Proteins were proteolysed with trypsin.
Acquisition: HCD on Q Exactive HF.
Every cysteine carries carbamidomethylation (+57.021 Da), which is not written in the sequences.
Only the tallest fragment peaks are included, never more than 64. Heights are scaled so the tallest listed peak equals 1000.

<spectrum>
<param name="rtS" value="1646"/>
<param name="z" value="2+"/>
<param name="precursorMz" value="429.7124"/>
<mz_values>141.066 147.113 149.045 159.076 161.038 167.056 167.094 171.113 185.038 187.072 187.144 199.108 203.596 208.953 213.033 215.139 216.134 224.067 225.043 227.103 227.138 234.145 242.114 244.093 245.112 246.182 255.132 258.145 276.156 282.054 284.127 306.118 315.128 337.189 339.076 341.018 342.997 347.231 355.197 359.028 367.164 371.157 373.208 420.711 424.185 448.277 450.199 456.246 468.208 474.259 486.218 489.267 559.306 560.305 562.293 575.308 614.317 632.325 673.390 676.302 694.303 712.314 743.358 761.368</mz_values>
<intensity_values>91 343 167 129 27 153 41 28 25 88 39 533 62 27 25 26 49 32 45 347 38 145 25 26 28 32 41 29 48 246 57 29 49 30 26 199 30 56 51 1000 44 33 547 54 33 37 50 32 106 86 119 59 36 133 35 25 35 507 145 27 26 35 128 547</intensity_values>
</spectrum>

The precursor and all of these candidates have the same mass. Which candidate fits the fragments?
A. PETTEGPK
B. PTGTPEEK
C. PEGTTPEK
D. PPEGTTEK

Best fit: C
Compare the matched b and y ions: 5 for A, 5 for B, 11 for C and 4 for D.

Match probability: 99%
Ion assignments:
int GT-H2O 141.066
y1 147.113
int GT 159.076
int EG 187.072
a2 199.108
b2 227.103
y2-H2O 258.145
y2 276.156
b3 284.127
y3-H2O 355.197
b4-H2O 367.164
y3 373.208
p-H2O(2+) 420.711
y4-H2O 456.246
b5-H2O 468.208
y4 474.259
b5 486.218
y5 575.308
y6-H2O 614.317
y6 632.325
b7-H2O 694.303
b7 712.314
y7-H2O 743.358
y7 761.368